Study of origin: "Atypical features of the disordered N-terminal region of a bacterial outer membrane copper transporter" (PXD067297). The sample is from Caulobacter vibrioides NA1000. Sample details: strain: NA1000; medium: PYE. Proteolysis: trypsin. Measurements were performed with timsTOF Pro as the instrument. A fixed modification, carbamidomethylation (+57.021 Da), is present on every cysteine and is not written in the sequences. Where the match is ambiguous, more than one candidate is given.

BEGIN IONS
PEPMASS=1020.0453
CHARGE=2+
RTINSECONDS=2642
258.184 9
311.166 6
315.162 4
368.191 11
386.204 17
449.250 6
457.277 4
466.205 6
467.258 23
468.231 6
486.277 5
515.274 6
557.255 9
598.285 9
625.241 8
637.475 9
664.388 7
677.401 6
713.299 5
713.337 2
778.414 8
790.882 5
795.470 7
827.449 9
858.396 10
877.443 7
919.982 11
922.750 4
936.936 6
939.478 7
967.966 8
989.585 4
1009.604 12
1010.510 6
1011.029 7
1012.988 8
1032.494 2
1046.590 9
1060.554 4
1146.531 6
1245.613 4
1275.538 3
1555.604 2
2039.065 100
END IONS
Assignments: {"b4-18": 368.19, "b4": 386.20, "b5-18": 467.26, "y16^2": 827.45, "b10-18": 989.59, "p-18^2": 1011.03, "y10": 1032.49, "b11-18": 1046.59, "y11": 1146.53, "y12": 1245.61, "p": 2039.07}
Proposed peptide: QAVSVPVLVNGDIVDGETAR (confidence 60%)